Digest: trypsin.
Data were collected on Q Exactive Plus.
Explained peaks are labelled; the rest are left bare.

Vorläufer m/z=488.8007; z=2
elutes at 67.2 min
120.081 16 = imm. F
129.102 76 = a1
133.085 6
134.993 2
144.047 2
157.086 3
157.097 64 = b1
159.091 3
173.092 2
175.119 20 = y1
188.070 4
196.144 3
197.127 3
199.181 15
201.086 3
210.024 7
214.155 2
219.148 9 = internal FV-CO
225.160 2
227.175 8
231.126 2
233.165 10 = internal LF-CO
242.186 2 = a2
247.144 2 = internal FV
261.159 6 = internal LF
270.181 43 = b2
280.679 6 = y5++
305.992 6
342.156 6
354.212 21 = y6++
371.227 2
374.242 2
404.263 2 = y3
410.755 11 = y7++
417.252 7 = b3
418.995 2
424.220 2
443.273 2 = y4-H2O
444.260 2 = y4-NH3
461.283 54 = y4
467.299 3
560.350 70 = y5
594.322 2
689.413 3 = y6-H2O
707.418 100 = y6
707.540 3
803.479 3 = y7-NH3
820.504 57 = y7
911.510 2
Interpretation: [Carbamyl]-ILFVGTKR [0.85]
Calculated monoisotopic mass: 975.5866 Da
Share of listed intensity explained: 86%
Observed mass: 975.587 Da
Order not fixed by the main ion series: T6-K7